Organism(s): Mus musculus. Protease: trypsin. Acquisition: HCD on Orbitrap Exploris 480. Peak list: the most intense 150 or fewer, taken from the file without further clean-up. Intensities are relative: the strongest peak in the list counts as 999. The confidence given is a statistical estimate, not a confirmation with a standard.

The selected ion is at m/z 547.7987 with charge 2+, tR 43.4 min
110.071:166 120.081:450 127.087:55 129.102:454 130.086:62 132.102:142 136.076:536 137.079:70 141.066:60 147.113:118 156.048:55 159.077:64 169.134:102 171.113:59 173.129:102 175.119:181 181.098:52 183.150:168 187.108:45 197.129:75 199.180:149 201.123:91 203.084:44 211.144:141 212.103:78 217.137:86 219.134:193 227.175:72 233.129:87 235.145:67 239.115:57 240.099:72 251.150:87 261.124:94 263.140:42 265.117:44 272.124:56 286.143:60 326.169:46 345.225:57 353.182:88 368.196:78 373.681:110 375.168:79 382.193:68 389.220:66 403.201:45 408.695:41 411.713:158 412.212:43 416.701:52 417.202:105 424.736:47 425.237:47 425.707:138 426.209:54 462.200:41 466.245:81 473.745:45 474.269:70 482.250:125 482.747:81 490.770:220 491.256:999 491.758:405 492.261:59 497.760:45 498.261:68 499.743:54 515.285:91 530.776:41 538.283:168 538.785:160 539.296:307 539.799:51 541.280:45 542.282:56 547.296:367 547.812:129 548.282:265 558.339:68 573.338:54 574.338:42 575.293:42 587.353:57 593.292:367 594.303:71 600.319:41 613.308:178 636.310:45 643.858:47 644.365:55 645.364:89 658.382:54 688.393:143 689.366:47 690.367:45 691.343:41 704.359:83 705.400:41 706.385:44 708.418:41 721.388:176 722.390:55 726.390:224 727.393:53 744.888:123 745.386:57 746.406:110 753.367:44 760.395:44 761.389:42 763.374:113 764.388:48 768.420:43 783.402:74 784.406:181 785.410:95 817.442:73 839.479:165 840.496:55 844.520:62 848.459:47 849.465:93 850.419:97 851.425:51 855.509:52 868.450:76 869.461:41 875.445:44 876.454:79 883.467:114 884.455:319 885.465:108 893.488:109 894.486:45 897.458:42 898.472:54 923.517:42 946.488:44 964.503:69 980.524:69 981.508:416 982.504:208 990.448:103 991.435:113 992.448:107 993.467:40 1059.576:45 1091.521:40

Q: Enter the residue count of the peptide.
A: Peptide length = 9 residues.

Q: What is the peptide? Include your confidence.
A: {"IPYKPNYSL": "confident, 99%"}

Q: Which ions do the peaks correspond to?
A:
132.102,y1
136.076,imm. Y
137.079,imm. Y 13C
183.150,a2
201.123,y2-H2O
211.144,b2
219.134,y2
375.168,internal PNY
382.193,y3
389.220,internal PYK
462.200,internal PNYS
482.250,b8^2
482.747,b8^2 13C
491.256,y8^2
491.758,y8^2 13C
492.261,y8^2 13C2
593.292,y5
704.359,y6-NH3
721.388,y6
722.390,y6 13C
763.374,internal PYKPNY
876.454,b7
884.455,y7
885.465,y7 13C
981.508,y8
982.504,y8 13C

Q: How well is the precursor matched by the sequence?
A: Using the theoretical m/z of 547.7977, one obtains an error of +1.9 ppm.